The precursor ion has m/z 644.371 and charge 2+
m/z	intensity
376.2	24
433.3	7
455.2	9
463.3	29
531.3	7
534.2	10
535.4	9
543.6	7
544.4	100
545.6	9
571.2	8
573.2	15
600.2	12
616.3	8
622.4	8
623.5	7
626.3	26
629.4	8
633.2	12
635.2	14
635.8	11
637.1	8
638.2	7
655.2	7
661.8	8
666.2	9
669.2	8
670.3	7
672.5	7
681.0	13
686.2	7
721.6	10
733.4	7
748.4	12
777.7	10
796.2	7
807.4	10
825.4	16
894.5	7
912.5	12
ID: SLPEIDGLSK(tmt)
Estimated confidence: 0.99
Molecular formula: C54[13C]4H99N12[15N]O19 | Bonds covered: 5 of 9 | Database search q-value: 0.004 | Measured neutral mass: 1286.727 Da
Explained peaks: {"544.4": "y8^2", "463.3": "y2", "376.2": "y1", "825.4": "b8", "635.2": "precursor-H2O^2", "748.4": "y5", "912.5": "b9", "807.4": "b8-H2O", "616.3": "y4-NH3", "655.2": "b6", "894.5": "b9-H2O"}

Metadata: Derived from Homo sapiens. The proteins had been digested by trypsin. Instrument: Orbitrap Fusion (fragmentation by CID). Fragment m/z values are accurate only to about 0.5.